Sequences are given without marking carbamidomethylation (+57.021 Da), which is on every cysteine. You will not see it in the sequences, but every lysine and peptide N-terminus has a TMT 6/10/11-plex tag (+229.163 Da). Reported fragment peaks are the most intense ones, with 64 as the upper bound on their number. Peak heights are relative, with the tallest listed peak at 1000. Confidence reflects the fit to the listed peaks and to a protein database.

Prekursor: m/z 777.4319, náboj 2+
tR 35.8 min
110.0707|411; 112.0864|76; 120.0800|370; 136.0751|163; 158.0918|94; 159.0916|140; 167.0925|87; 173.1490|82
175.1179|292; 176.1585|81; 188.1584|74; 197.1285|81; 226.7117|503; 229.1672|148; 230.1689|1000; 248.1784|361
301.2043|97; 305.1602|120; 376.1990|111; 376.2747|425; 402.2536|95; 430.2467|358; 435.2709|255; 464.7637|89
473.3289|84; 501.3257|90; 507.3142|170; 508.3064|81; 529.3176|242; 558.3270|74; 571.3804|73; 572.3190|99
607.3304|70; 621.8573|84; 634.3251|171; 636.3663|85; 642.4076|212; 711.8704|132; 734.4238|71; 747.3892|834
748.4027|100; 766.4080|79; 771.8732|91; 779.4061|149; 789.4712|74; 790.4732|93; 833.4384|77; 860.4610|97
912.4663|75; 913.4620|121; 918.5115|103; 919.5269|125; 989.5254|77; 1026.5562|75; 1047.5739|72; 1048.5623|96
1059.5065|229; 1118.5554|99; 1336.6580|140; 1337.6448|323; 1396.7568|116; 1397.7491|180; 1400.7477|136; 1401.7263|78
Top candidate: AEVLFEEMK
Confidence: 75%
Other possibilities: ALDLFEEMK 20%
The evidence is split between these peptides.
Precursor neutral mass: 1552.849 Da
Peak annotations (first sequence):
230.17 cleaved tag
747.39 y4-H2O
376.27 y1
120.08 immonium F
430.25 b2
529.32 b3
642.41 b4
507.31 y2
918.51 b6
748.40 y4-H2O 13C
301.20 b1
402.25 a2
501.33 a3
636.37 y3
912.47 y5
789.47 b5

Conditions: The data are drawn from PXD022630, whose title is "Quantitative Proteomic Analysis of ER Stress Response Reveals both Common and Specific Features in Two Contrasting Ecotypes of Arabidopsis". The origin of the sample is Arabidopsis thaliana. Sample conditions: material: whole seedlings. Protease used: trypsin. Peptides were fragmented with HCD and the spectra were recorded on Q Exactive.